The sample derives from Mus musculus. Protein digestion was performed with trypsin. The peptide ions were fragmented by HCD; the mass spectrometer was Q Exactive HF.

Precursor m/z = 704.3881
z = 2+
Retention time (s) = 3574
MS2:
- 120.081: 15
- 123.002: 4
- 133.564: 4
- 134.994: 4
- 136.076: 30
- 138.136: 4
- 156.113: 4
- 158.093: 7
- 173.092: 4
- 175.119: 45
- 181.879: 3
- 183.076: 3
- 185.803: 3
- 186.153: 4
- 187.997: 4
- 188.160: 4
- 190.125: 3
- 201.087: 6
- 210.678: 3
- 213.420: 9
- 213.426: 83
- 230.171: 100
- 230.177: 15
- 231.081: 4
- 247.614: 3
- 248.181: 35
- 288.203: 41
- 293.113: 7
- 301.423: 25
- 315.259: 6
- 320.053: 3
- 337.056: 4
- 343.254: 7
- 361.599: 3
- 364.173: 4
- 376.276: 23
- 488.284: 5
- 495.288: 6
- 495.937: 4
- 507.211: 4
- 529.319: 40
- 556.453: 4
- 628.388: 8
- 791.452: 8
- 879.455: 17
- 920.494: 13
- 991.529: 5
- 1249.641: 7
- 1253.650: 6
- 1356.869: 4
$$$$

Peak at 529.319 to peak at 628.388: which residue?
The interval measures 99.069 and matches valine (V), residue mass 99.068.

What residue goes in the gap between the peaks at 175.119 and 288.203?
The spacing comes out at 113.084. That corresponds to leucine or isoleucine (L/I), residue mass 113.084.

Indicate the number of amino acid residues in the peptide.
10 amino acid residues.

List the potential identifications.
1. [TMT6plex]-LADVYQ[Deamidated]AELR 99%

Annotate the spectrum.
230.17 -> intact tag; 175.12 -> y1; 288.20 -> y2; 529.32 -> b3; 136.08 -> imm. Y; 879.46 -> y7; 920.49 -> b6; 628.39 -> b4; 791.45 -> b5; 343.25 -> b1; 158.09 -> y1-NH3; 315.26 -> a1; 991.53 -> b7; 488.28 -> y4; 507.21 -> DVYQ[Deamidated] internal

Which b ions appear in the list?
b1, b3, b4, b5, b6 and b7.

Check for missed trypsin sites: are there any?
No.